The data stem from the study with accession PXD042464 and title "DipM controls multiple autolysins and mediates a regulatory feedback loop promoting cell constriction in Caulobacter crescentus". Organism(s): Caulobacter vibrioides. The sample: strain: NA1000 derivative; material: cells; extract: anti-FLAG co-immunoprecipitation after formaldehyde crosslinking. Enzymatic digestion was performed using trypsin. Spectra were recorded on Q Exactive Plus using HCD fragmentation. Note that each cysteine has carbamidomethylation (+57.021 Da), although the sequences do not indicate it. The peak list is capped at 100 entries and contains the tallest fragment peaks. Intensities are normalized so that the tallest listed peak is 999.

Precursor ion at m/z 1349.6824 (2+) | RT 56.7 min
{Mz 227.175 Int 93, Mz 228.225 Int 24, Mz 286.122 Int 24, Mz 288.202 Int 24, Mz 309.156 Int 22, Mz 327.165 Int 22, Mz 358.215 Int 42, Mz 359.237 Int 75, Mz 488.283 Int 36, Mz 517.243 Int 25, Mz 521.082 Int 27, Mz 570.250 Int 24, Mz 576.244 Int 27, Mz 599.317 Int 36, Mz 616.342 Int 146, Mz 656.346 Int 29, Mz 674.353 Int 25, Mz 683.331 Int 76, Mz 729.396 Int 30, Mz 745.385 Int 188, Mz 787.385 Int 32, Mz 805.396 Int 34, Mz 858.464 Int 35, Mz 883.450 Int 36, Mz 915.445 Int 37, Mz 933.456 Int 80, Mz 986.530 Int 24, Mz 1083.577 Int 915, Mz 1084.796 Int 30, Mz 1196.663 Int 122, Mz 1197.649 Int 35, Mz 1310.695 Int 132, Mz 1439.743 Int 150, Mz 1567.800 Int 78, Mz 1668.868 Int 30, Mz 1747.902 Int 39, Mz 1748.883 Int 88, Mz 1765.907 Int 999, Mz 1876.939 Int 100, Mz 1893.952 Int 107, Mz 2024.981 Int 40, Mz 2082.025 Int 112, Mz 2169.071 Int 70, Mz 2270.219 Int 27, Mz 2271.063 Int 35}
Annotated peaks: 288.202 [y2 +LR]; 359.237 [y3 +A]; 488.283 [y4 +E]; 616.342 [y5 +Q]; 745.385 [y6 +E]; 858.464 [y7 +I]; 986.530 [y8 +Q]; 1083.577 [y9 +P]; 1196.663 [y10 +L]; 1310.695 [y11 +N]; 1439.743 [y12 +E]; 1567.800 [y13 +Q]; 1668.868 [y14 +T]; 1765.907 [y15 +P]; 883.450 [y15++]; 1893.952 [y16 +Q]; 2024.981 [y17 +M]; 2082.025 [y18 +G]; 2169.071 [y19 +S]; 227.175 [b2 +LL]; 358.215 [b3 +M]; 674.353 [b7]; 805.396 [b8 +M]; 933.456 [b9 +Q]; 1747.902 [y15-H2O]; 1748.883 [y15-NH3]; 1876.939 [y16-NH3]; 599.317 [b6-H2O]; 656.346 [b7-H2O]; 787.385 [b8-H2O]; 915.445 [b9-H2O]; 309.156 [internal QPT-H2O]; 327.165 [internal QPT]; 570.250 [internal PTQEN]; 683.331 [internal PTQENL]
Proposed sequence: LLMATSGMQPTQENLPQIEQEALR
Assignment confidence: near certain
Alternatives: none in contention
Modified residues: none | Molecular formula: C114H192N32O39S2 | Cleavages seen: 20 of 23 | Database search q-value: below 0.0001